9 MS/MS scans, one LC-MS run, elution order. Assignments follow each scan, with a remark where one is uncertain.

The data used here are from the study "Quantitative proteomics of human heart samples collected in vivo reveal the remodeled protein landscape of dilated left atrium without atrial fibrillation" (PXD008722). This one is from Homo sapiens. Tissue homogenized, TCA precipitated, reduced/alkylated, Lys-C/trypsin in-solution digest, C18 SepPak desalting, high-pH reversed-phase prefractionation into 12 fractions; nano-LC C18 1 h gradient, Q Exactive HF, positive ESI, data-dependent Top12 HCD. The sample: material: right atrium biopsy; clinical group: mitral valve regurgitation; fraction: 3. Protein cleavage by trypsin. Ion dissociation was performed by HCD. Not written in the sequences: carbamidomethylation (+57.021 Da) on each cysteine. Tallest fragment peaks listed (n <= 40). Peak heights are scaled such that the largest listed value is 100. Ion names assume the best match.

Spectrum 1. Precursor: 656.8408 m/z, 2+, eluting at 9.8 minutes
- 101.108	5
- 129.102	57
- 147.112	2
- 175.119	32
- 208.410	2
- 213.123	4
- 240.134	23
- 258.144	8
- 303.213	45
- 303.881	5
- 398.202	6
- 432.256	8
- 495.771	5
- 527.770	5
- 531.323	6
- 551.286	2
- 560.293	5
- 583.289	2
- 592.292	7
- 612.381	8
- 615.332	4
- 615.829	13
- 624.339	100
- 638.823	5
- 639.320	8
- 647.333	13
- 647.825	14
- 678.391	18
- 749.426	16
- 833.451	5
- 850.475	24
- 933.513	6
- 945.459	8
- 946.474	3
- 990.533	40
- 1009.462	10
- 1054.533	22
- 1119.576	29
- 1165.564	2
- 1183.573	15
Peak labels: 101.108 a1, 175.119 y1, 240.134 b2-H2O, 258.144 b2, 303.213 y2, 398.202 b4-CH4SO, 432.256 y3, 495.771 y9-CH4SO++, 527.770 y9++, 531.323 y4, 560.293 y10-CH4SO++, 583.289 y10-H2O++, 592.292 y10++, 624.339 precursor-CH4SO++, 647.333 precursor-H2O++, 647.825 precursor-NH3++, 678.391 y5, 749.426 y6, 833.451 y7-NH3, 850.475 y7, 933.513 y8-CH4SO, 945.459 b9-CH4SO, 990.533 y9-CH4SO, 1009.462 b9, 1054.533 y9, 1119.576 y10-CH4SO, 1165.564 y10-H2O, 1183.573 y10
Proposed sequence: KEGM(ox)TAFVEKR as its M+1 isotope (99%)
Elemental formula: C56H94N16O18S | Calculated monoisotopic mass: 1310.6653 Da | Cleavages seen: 9 of 10 | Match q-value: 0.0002 | Order not shown by the fragments: G3-M4

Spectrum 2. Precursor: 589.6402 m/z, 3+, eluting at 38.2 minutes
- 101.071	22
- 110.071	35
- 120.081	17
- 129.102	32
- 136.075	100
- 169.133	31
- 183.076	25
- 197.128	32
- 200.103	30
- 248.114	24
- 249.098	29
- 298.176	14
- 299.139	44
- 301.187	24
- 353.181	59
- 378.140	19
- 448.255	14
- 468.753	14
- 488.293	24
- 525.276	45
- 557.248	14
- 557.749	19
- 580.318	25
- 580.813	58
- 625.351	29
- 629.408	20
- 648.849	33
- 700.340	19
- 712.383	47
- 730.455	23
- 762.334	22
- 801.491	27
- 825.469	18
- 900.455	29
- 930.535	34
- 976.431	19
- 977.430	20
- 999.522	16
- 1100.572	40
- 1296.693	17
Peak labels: 101.071 Imm-Q, 110.071 Imm-H, 120.081 Imm-F, 129.102 y1-H2O, 183.076 b2-NH3, 200.103 b2, 298.176 internal-PVT, 301.187 y3, 448.255 y4, 648.849 y12++, 700.340 y6, 900.455 y8, 999.522 y9, 1100.572 y10, 1296.693 y12
Proposed sequence: AQGDVPVTVTVHDFPGK (99%)
Elemental formula: C79H123N21O25 | Calculated monoisotopic mass: 1765.8999 Da | Cleavages seen: 8 of 16 | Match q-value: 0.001 | Peptide ends: one end was not made by the enzyme | Order not shown by the fragments: A1-Q2, G3-V5, P6-V7, T10-V11, H12-D13, P15-K17

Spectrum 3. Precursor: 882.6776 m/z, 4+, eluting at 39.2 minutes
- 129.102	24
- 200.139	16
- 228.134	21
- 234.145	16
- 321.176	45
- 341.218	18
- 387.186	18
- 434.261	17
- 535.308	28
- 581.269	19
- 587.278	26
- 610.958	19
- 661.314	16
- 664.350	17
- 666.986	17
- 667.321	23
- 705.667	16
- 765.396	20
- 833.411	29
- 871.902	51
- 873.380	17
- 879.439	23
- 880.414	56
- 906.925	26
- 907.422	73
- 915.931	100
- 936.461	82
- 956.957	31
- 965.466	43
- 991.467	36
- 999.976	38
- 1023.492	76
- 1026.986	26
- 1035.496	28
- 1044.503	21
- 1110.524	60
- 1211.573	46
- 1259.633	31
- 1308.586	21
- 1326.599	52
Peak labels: 129.102 y1-H2O, 200.139 a2, 228.134 b2, 234.145 y2, 321.176 y3, 341.218 b3, 387.186 internal-EAVS, 434.261 y4, 535.308 y5, 587.278 b16+++, 610.958 b17+++, 664.350 y6, 765.396 y7, 871.902 b16-NH3++, 879.439 y8, 880.414 b16++, 906.925 b17-H2O++, 907.422 b17-NH3++, 915.931 b17++, 936.461 y9, 956.957 b18-NH3++, 965.466 b18++, 999.976 b19-H2O++, 1023.492 y10, 1035.496 b20-H2O++, 1044.503 b20++, 1110.524 y11, 1211.573 y12, 1308.586 y13-H2O, 1326.599 y13
Proposed sequence: QVLPHSAEESHLSSQEAVSALDTSSGNTETLSSK as its M+1 isotope (99%)
Elemental formula: C145H236N42O60 | Calculated monoisotopic mass: 3525.6707 Da | Cleavages seen: 18 of 33 | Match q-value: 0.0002 | Order not shown by the fragments: Q1-V2, P4-E16, S19-A20, S33-K34

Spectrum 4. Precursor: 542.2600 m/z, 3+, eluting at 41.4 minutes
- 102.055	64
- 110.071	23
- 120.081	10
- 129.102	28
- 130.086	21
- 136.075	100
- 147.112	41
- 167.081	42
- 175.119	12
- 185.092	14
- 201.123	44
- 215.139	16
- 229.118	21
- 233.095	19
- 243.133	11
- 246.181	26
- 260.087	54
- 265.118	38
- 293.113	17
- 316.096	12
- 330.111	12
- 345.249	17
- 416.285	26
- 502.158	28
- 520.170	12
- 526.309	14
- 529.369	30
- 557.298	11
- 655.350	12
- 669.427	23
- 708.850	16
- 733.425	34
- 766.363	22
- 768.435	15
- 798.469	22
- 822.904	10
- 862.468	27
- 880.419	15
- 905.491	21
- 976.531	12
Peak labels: 102.055 a1, 129.102 y1-H2O, 130.086 y1-NH3, 147.112 y1, 233.095 a2, 246.181 y2, 260.087 internal-SGD, 330.111 b3-H2O, 345.249 y3, 416.285 y4, 502.158 b5-H2O, 520.170 b5, 529.369 y5, 669.427 y7-CH4SO, 733.425 y7, 798.469 y8-CH4SO, 862.468 y8
Proposed sequence: EMSGDLEEGM(ox)LAVVK as its M+1 isotope (99%)
Elemental formula: C67H114N16O26S2 | Calculated monoisotopic mass: 1622.7532 Da | Cleavages seen: 8 of 14 | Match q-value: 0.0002 | Order not shown by the fragments: E1-D5, L6-E7, G9-M10

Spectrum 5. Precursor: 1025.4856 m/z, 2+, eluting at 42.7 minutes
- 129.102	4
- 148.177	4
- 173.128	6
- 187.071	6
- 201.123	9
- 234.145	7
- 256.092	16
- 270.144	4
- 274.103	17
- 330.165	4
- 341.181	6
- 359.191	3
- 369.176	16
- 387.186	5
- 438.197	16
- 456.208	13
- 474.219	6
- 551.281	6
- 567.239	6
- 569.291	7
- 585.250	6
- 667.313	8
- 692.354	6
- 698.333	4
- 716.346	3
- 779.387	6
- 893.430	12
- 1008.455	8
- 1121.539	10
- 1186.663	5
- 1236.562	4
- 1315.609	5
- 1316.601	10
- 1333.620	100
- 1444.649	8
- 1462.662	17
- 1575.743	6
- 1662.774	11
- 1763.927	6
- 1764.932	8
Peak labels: 129.102 y1-H2O, 173.128 internal-SI-CO, 187.071 b2, 201.123 internal-SI, 234.145 y2, 256.092 b3-H2O, 274.103 b3, 330.165 internal-SLE, 359.191 a4, 369.176 b4-H2O, 387.186 b4, 456.208 b5-H2O, 474.219 b5, 569.291 b6-H2O, 667.313 y13++, 692.354 y7, 698.333 b7-H2O, 716.346 b7, 779.387 y8, 893.430 y9, 1008.455 y10, 1121.539 y11, 1236.562 y12, 1315.609 y13-H2O, 1316.601 y13-NH3, 1333.620 y13, 1444.649 y14-H2O, 1462.662 y14, 1575.743 y15, 1662.774 y16
Proposed sequence: DASISLEPDLDNSGSNTVSK as its M+1 isotope (99%)
Elemental formula: C83H137N23O37 | Calculated monoisotopic mass: 2047.9546 Da | Cleavages seen: 13 of 19 | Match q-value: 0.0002 | Order not shown by the fragments: D1-A2, G14-V18, S19-K20

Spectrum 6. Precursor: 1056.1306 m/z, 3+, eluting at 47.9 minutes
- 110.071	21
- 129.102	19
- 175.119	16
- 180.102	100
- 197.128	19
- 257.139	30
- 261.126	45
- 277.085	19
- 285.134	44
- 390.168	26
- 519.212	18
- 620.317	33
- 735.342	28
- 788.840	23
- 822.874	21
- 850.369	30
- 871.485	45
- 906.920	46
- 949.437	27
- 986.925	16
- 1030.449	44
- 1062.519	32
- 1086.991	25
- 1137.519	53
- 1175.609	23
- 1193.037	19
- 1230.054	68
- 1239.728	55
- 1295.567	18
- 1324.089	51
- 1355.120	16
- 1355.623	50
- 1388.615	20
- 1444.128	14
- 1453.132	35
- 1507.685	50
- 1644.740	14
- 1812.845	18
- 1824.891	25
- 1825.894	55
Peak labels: 110.071 Imm-H, 175.119 y1, 197.128 b2-CH4SO, 261.126 b2, 277.085 internal-M(ox)E, 390.168 b3, 519.212 b4, 620.317 y5, 735.342 y6, 822.874 y14++, 850.369 y7, 906.920 y16++, 949.437 y8, 986.925 y17++, 1030.449 y18++, 1062.519 y9, 1086.991 y19++, 1137.519 y20++, 1175.609 y10, 1193.037 y21-NH3++, 1230.054 y22++, 1295.567 y23++, 1324.089 y24++, 1388.615 y25++, 1444.128 y26-H2O++, 1453.132 y26++, 1507.685 y13, 1644.740 y14, 1812.845 y16
Proposed sequence: IM(ox)EEGMGQTISCPAHGCDILVDDNTVMR as its M+1 isotope (99%)
Elemental formula: C127H209N37O47S5 | Calculated monoisotopic mass: 3164.3705 Da | Cleavages seen: 19 of 27 | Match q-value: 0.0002 | Order not shown by the fragments: I1-M2, G7-Q8, P13-A14, G16-D18, N24-M27

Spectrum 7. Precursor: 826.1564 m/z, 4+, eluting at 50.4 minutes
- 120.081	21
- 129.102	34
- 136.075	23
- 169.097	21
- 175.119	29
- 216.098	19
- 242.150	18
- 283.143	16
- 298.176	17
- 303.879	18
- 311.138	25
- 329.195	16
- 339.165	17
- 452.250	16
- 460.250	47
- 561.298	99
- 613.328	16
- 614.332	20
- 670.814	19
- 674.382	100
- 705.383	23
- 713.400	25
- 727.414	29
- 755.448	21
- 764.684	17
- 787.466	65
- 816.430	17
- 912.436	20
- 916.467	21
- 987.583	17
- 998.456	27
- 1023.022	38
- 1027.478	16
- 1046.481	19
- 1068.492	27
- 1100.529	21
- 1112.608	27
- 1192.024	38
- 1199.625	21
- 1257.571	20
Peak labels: 175.119 y1, 242.150 internal-QL, 460.250 y4, 561.298 y5, 674.382 y6, 787.466 y7, 912.436 b16++, 987.583 y9, 998.456 b18++, 1068.492 b20-H2O++, 1192.024 b22-H2O++, 1257.571 b23++
Proposed sequence: DGVELTDGRHHHIDQLGDGTCSLLITGLDR as its M+1 isotope (90%)
Elemental formula: C137H222N44O49S | Calculated monoisotopic mass: 3299.5953 Da | Cleavages seen: 8 of 29 | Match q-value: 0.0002 | Order not shown by the fragments: D1-L16, G17-D18, G19-C21, S22-L23, G27-D29

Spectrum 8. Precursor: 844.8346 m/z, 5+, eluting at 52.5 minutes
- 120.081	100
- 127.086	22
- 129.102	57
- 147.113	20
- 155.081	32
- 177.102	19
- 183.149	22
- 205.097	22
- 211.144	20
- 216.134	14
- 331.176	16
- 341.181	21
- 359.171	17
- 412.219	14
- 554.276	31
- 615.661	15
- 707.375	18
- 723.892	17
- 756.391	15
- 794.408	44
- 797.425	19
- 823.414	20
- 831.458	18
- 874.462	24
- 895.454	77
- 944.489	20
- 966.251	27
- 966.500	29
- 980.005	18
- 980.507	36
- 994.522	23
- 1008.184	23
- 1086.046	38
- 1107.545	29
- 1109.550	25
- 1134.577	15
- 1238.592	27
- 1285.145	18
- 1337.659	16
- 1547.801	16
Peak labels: 120.081 Imm-F, 127.086 internal-GP-CO, 129.102 y1-H2O, 147.113 y1, 155.081 internal-GP, 177.102 a2, 183.149 internal-PL-CO, 205.097 b2, 211.144 internal-PL, 216.134 internal-SK, 331.176 a4, 341.181 internal-KDP, 359.171 b4, 412.219 internal-AKDP, 707.375 y6, 794.408 y7, 831.458 y8-CH4SO, 874.462 b17++, 895.454 y8, 944.489 y17++, 980.005 y18++, 980.507 y18++ 13C, 994.522 y9, 1086.046 y20++, 1109.550 y10, 1134.577 y21++, 1238.592 y11, 1285.145 y24++, 1337.659 y12, 1547.801 y14
Proposed sequence: FGPGPPCVSKPLVAKDPFGPPDAPDKPIVEDVTSNSM(ox)LVK as its M+1 isotope (90%)
Elemental formula: C190H300N46O58S2 | Calculated monoisotopic mass: 4218.1381 Da | Cleavages seen: 17 of 39 | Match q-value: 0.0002 | Order not shown by the fragments: F1-G2, P3-G4, P5-D16, F18-G19, P21-D22, P24-K26, P27-I28, N35-V39

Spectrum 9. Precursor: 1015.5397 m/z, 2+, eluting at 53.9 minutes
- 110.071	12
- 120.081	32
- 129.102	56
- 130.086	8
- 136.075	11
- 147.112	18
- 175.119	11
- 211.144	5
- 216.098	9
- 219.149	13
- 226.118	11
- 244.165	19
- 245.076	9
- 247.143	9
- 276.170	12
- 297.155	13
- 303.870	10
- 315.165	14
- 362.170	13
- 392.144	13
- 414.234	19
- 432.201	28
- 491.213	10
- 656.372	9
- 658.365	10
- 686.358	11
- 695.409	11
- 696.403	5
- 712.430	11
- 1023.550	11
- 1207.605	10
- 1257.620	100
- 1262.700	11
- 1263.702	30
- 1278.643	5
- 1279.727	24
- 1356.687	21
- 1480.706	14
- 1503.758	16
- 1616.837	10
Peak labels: 120.081 Imm-F, 175.119 y1, 216.098 b2, 297.155 b3-H2O, 315.165 b3, 414.234 b4, 656.372 b6-H2O, 686.358 y5-H2O, 1257.620 y10, 1356.687 y11, 1503.758 y12, 1616.837 y13
Proposed sequence: NTVVLFVPQQEAW(ox)VVER (30%)